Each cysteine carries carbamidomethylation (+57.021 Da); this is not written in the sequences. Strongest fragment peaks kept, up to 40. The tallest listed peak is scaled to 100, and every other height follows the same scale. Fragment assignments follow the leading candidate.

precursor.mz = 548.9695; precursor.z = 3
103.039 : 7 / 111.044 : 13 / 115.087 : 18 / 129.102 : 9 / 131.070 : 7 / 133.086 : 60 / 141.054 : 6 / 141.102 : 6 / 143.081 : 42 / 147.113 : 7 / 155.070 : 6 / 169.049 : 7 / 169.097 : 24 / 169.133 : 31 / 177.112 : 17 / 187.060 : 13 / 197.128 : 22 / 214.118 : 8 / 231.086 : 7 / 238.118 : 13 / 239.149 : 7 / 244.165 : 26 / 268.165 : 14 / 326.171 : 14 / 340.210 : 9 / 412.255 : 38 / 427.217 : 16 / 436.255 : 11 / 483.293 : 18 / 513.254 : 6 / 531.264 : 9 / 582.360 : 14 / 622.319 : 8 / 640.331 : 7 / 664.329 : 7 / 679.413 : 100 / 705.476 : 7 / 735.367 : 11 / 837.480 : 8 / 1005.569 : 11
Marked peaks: 679.41 y7 | 143.08 b2 | 412.26 y4 | 169.13 internal-PV-CO | 244.17 y2 | 169.10 internal-AP | 197.13 internal-PV | 115.09 a2 | 483.29 y5 | 427.22 internal-PVET | 268.17 internal-APV | 326.17 internal-PVE | 582.36 y6 | 1005.57 y11 | 436.26 internal-PVAPA | 340.21 y7^2 | 129.10 y1-H2O | 622.32 b7-H2O | 214.12 b3 | 837.48 y9 | 640.33 b7 | 147.11 y1 | 141.10 internal-AP-CO
Sequences that fit:
* AAAPVETPASAPVAPAPK (0.99)
PTMs: none
Chemical formula: C74H121N19O23
Monoisotopic mass: 1643.8883 Da
Share of listed intensity explained: 70%
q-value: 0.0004
Protein match: Sll1873 protein (sll1873, P74135)
Residues: 61-78
Protein's organism: Synechocystis sp.
Observed mass: 1643.887 Da
Order not shown by the fragments: P4-T7, P8-A9, S10-A11, P15-A16

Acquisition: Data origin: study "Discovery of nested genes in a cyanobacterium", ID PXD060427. The sample derives from Synechocystis sp. PCC 6803. The study combined ribosome profiling and deep proteomics to identify nested genes in the cyanobacterium Synechocystis sp. PCC 6803. FLAG-tagged proteins, including nested-gene products and their host-gene products, with sfGFP-FLAG as control, were expressed from a rhamnose-inducible plasmid and subjected to anti-FLAG co-immunoprecipitation in triplicate. The sample: strain: PCC 6803; material: cells; genotype: wild type with plasmid pVZ322S expressing Chr1_116115-3xFLAG; treatment: bait: Chr1_116115-3xFLAG; time: 24 h after rhamnose induction; medium: CD medium (high-density cultivation); extract: anti-FLAG co-immunoprecipitation eluate. enzyme=trypsin. Spectra from Q Exactive HF. Fragment m/z values are singly charged equivalents where a charge could be assigned, and as recorded otherwise.